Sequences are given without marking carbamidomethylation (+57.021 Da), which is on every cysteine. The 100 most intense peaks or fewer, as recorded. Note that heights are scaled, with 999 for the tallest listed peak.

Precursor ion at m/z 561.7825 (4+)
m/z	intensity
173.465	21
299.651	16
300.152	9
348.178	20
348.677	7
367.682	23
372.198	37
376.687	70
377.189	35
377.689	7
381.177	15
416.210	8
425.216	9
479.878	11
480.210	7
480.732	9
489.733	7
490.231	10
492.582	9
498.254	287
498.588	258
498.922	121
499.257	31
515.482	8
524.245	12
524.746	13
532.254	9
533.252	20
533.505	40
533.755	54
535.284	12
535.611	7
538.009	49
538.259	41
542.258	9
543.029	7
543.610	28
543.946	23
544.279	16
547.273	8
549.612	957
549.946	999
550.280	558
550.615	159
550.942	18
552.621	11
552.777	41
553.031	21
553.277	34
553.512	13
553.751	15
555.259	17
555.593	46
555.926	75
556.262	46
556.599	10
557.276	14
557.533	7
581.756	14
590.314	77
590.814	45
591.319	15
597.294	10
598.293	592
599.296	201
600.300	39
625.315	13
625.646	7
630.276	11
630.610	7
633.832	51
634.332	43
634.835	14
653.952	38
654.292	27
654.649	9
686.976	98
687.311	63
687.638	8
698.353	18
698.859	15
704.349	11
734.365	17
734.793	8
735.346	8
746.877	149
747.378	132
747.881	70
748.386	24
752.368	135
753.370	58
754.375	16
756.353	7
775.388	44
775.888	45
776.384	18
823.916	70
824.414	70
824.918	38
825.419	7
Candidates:
#1 (carb)-RATPEPGPESGQAPRGEHTVK [long shot, 30%]
Precursor neutral mass: 2243.101 Da
Peak identities: 549.946 is y16+++ isotope, 549.612 is y16+++, 598.293 is b5, 550.280 is y16+++ 2nd isotope, 498.254 is y14+++, 498.588 is y14+++ isotope, 599.296 is b5 isotope, 550.615 is y16+++ 3rd isotope, 746.877 is y14++, 752.368 is b7, 747.378 is y14++ isotope, 498.922 is y14+++ 2nd isotope, 590.314 is y11++, 823.916 is y16++, 376.687 is b7++, 824.414 is y16++ isotope, 747.881 is y14++ 2nd isotope, 753.370 is b7 isotope, 633.832 is y12++, 590.814 is y11++ isotope, 775.888 is y15++ isotope, 775.388 is y15++, 634.332 is y12++ isotope, 600.300 is b5 2nd isotope, 824.918 is y16++ 2nd isotope, 372.198 is b3, 377.189 is b7++ isotope, 499.257 is y14+++ 3rd isotope, 748.386 is y14++ 3rd isotope, 367.682 is b7-H2O++, 533.252 is b10++, 348.178 is b6++, 776.384 is y15++ 2nd isotope, 698.353 is y13++, 299.651 is b5++, 754.375 is b7 2nd isotope, 591.319 is y11++ 2nd isotope, 381.177 is PEPG internal, 698.859 is y13++ isotope, 557.276 is p-H2O++++, 634.835 is y12++ 2nd isotope, 625.315 is y12-NH3++, 524.746 is b10-H2O++ isotope, 524.245 is b10-H2O++, 480.732 is b9-H2O++, 300.152 is b5++ isotope, 425.216 is b8++, 735.346 is b7-NH3, 416.210 is b8-H2O++, 348.677 is b6++ isotope, 377.689 is b7++ 2nd isotope, 825.419 is y16++ 3rd isotope, 489.733 is b9++

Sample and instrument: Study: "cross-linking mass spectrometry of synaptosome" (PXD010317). The sample material stems from Mus musculus. Sample conditions: run type: fraction series; strain: C57BL/6; material: hippocampus; extract: synaptosome fraction; treatment: DSSO cross-linking; fraction: SCX fraction 18. Digestion: trypsin. Tandem mass spectra were obtained on LTQ Orbitrap Elite by means of CID fragmentation.